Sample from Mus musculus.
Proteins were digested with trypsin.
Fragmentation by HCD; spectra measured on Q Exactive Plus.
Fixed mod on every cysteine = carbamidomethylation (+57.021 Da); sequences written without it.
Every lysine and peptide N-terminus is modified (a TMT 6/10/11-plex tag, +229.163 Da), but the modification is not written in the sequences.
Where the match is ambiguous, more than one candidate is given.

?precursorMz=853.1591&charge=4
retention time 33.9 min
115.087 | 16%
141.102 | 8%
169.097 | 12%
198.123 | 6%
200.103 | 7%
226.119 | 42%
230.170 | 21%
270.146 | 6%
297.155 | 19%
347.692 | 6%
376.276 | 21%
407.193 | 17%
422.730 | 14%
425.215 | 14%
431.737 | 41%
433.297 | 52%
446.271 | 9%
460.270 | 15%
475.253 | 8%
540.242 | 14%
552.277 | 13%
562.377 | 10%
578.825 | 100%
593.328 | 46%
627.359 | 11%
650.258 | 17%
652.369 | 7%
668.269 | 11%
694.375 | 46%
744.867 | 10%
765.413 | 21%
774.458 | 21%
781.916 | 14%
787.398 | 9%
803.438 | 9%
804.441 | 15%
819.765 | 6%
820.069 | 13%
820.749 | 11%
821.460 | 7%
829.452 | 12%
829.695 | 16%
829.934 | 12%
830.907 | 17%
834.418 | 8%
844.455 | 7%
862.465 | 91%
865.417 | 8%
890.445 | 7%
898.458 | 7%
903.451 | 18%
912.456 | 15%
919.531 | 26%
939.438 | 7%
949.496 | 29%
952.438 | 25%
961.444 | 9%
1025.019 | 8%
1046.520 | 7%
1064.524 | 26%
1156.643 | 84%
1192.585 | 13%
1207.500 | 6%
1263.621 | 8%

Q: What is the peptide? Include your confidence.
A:
- HERPAVPGT[+79.9663]PPPDCTPQAQDSPATCGK (99%)

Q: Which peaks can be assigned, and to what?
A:
141.10 → internal PA-CO
169.10 → internal PA
198.12 → internal PQ-CO
200.10 → internal QA
226.12 → internal PQ
230.17 → whole tag
270.15 → internal PAT
297.16 → internal PQA
347.69 → y4++
376.28 → y1
407.19 → internal PPPD
422.73 → y6-H2O++
425.22 → internal PQAQ
431.74 → y6++
433.30 → y2
460.27 → b6++
475.25 → y7++
540.24 → internal PQAQD
578.83 → b9-H3PO4++
593.33 → y3
652.37 → b3
668.27 → internal PPPDCT
694.38 → y4
744.87 → y12++
765.41 → y5
781.92 → b13-H3PO4++
803.44 → b5-NH3
830.91 → b13++
844.46 → y6-H2O
862.47 → y6
912.46 → b15-H3PO4++
919.53 → b6
949.50 → y7
952.44 → b15-H2O++
961.44 → b15++
1025.02 → b17-H3PO4++
1046.52 → y8-H2O
1064.52 → y8
1156.64 → b9-H3PO4
1192.59 → y9
1263.62 → y10